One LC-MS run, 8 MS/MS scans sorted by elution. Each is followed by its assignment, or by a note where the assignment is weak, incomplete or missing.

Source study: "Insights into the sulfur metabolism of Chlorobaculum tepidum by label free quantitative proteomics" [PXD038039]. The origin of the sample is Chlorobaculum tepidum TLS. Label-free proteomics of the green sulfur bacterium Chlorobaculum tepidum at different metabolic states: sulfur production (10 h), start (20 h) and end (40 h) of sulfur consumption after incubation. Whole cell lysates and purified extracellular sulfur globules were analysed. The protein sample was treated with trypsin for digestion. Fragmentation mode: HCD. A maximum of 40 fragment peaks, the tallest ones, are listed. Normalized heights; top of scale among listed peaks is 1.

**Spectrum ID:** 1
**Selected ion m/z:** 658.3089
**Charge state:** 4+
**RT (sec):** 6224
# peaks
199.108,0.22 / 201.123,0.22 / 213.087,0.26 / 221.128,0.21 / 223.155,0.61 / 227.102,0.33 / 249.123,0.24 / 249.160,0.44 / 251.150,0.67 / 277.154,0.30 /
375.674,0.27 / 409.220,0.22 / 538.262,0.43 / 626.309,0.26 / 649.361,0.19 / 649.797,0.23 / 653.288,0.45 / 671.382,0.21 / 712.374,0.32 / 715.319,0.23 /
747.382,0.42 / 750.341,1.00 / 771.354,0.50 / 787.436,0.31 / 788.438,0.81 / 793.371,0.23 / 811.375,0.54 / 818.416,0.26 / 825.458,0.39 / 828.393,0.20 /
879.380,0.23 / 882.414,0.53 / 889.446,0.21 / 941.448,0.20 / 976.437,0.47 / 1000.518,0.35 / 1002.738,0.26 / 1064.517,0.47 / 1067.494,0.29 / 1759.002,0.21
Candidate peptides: {"IYEQVDKHDFHELPEPDEAYR": "highly likely"}
Calculated mass: 2629.2085 Da
Intensity explained: 30%
Bond coverage: 8 of 20
Protein's organism: Chlorobaculum tepidum
Peak annotations:
249.160,a2
277.154,b2
375.674,y6^2
409.220,y3
538.262,y4
653.288,y5
750.341,y6
771.354,b12^2
879.380,y7
976.437,y8

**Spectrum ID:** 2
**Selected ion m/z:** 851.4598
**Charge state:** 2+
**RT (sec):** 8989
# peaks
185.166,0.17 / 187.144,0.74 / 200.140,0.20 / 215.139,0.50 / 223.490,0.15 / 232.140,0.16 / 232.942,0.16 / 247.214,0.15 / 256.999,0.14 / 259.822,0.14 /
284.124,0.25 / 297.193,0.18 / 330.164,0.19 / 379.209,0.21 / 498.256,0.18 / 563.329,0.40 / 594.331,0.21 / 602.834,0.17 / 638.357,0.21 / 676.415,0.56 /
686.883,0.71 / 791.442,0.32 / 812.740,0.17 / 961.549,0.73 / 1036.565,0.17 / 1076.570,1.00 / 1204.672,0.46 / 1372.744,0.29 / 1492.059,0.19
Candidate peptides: {"TLDPAKDGLDIALFGR": "almost certain"}
Calculated mass: 1700.9097 Da
Intensity explained: 81%
Bond coverage: 11 of 15
Protein's organism: Chlorobaculum tepidum
Peak annotations:
187.144,a2
200.140,int AK
215.139,b2
232.140,y2
284.124,int DPA
297.193,int PAK
330.164,b3
379.209,y3
498.256,b5
563.329,y5
594.331,y11-17^2
602.834,y11^2
638.357,y12^2
676.415,y6
686.883,y13^2
791.442,y7
961.549,y9
1076.570,y10
1204.672,y11

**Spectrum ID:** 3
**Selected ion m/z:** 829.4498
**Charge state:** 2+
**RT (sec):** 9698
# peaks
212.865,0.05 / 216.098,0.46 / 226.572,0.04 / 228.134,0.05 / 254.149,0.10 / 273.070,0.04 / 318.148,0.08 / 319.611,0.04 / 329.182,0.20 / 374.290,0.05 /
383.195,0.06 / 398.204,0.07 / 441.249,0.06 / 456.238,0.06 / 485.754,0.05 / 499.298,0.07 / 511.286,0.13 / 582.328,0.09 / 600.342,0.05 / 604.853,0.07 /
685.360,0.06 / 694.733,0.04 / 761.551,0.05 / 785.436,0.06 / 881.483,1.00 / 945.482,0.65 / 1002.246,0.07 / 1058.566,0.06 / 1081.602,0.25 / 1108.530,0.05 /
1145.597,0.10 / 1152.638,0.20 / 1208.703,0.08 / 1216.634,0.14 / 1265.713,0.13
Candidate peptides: {"TNILASIPVGEAM[Oxidation]LGR": "highly likely"}
Calculated mass: 1656.8869 Da
Intensity explained: 77%
Bond coverage: 6 of 15
Protein's organism: Chlorobaculum tepidum
Peak annotations:
216.098,b2
254.149,int PVG
318.148,int M[Oxidation]LG
329.182,b3
383.195,int PVGE
499.298,y5-64
582.328,b6-18
685.360,y7-64
881.483,y9-64
945.482,y9
1058.566,y10
1081.602,y11-64
1145.597,y11
1152.638,y12-64
1216.634,y12
1265.713,y13-64

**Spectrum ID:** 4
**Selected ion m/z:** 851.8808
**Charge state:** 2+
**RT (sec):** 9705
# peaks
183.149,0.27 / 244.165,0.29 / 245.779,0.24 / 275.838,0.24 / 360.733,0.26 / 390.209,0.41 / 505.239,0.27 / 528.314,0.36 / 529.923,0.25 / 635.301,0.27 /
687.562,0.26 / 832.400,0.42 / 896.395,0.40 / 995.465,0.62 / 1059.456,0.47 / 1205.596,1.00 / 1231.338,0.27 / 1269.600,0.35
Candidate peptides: {"DGFNPLYMM[Oxidation]LDSGAR": "about even", "DGFNPLYM[Oxidation]MLDSGAR": "less likely"}
Localization is not certain.
Protein's organism: Chlorobaculum tepidum
Peak annotations under the best match:
390.209,y4
505.239,y5
635.301,y11^2
832.400,y8-64
896.395,y8
995.465,y9-64
1059.456,y9
1205.596,y11-64
1269.600,y11

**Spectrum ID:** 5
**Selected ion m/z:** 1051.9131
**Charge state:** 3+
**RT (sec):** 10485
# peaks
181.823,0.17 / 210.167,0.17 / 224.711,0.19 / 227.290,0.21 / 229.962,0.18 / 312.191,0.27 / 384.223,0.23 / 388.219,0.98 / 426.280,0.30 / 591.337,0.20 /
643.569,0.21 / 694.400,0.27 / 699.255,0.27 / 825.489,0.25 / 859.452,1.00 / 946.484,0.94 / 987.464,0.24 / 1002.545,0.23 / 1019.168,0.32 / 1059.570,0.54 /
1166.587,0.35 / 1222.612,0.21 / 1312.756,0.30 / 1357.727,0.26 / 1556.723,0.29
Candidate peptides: {"ASLKGADLTGATLIGVNLTNALISPATTTPSGK": "about even"}
Peak annotations:
384.223,int IGVN
388.219,y4
859.452,y9
946.484,y10
1059.570,y11
1312.756,b14
1357.727,y14

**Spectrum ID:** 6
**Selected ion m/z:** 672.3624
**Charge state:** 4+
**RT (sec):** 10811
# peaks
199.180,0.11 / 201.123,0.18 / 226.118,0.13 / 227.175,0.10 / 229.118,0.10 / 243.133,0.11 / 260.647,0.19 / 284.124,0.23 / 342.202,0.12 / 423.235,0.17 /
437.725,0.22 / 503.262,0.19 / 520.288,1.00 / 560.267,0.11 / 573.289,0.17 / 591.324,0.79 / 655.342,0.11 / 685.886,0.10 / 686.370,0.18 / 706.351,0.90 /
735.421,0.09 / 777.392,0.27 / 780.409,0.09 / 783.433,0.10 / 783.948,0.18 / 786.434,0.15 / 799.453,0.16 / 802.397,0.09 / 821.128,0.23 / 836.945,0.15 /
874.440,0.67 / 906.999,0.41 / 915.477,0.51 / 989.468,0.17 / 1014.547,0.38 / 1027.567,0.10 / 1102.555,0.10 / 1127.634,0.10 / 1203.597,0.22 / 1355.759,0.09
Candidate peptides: {"TKNSEILEVLIDKTLDPADAPTFR": "almost certain"}
Calculated mass: 2685.4225 Da
Intensity explained: 83%
Bond coverage: 14 of 23
Protein's organism: Chlorobaculum tepidum
Peak annotations:
199.180,int IL-28
201.123,int EV-28
227.175,int IL
229.118,int EV
243.133,int EI
260.647,y4^2
284.124,int DPA
342.202,int LEV
423.235,y3
437.725,y8^2
503.262,y4-17
520.288,y4
560.267,b5
591.324,y5
655.342,b6-18
706.351,y6
777.392,y7
780.409,y14^2
786.434,b7
836.945,y15^2
874.440,y8
906.999,b16^2
915.477,b8
989.468,y9
1014.547,b9
1102.555,y10
1127.634,b10
1203.597,y11

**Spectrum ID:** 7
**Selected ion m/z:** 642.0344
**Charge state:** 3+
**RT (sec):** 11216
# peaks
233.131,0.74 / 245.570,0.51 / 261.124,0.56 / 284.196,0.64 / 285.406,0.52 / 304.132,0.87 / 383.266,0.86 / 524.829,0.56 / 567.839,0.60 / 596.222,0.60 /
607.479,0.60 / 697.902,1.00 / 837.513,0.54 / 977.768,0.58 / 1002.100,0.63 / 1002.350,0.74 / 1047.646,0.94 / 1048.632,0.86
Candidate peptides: {"LGVM[Oxidation]LPYSPLHWLLLR": "highly likely"}
Calculated mass: 1923.0804 Da
Intensity explained: 32%
Bond coverage: 4 of 15
Protein's organism: Chlorobaculum tepidum
Peak annotations:
304.132,int GVM[Oxidation]
567.839,y9^2
697.902,y11^2
837.513,y6
1047.646,y8

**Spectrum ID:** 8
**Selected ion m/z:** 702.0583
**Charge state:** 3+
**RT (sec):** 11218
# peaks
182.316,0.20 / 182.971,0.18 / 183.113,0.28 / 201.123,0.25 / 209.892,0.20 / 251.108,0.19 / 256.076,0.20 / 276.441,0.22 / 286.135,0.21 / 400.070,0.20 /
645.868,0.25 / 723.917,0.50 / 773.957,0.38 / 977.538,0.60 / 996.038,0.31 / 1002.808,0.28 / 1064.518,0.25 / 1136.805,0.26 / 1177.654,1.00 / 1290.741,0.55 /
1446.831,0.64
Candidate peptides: {"LSAEGTVGVISLFKEVLGER": "highly likely"}
Calculated mass: 2103.1576 Da
Intensity explained: 61%
Bond coverage: 6 of 19
Protein's organism: Chlorobaculum tepidum
Peak annotations:
183.113,b2-18
201.123,b2
645.868,y11^2
723.917,y13^2
977.538,y8
996.038,y19^2
1177.654,y10
1290.741,y11
1446.831,y13